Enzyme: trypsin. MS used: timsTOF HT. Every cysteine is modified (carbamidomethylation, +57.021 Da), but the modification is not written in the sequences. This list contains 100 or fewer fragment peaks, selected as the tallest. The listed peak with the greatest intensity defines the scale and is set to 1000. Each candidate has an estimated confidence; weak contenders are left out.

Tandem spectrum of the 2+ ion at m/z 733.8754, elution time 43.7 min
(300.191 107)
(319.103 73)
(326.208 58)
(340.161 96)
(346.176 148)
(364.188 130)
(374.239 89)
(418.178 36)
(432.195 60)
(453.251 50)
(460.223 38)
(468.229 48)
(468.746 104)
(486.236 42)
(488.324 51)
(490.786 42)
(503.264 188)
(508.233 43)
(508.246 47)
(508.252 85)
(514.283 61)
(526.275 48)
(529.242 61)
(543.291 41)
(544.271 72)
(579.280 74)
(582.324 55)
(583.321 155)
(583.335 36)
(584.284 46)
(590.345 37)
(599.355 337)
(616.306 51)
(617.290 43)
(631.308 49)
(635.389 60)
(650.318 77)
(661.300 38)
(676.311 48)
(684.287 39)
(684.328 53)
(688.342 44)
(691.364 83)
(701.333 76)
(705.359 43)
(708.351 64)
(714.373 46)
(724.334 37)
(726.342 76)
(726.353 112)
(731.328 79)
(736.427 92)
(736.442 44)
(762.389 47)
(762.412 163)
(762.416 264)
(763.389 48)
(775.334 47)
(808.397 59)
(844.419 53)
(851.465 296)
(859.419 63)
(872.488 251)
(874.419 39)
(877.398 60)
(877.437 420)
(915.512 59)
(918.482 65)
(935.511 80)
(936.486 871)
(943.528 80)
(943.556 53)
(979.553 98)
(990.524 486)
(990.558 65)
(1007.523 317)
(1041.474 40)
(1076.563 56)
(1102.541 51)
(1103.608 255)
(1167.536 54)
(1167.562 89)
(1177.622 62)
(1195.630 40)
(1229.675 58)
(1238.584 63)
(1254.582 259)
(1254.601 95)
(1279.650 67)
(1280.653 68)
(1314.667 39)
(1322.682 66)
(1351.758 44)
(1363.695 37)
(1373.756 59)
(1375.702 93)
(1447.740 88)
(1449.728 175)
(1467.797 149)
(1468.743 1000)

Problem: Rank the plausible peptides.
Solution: VLSCAPLFADVM(ox)K
Assignment confidence: 99%

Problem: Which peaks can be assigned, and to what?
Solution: 508.25 (y4), 579.28 (y5), 726.35 (y6), 936.49 (y8), 468.75 (y8++), 1007.52 (y9), 1167.56 (y10), 584.28 (y10++), 1254.58 (y11), 300.19 (b3), 460.22 (b4), 872.49 (y8-CH4SO), 918.48 (y8-H2O), 943.53 (y9-CH4SO)
Probably co-isolated: ISYILDYPQNIK [z=2] - 364.19 (b3), 374.24 (y3), 599.36 (y5), 762.42 (y6), 877.44 (y7), 990.52 (y8), 1103.61 (y9)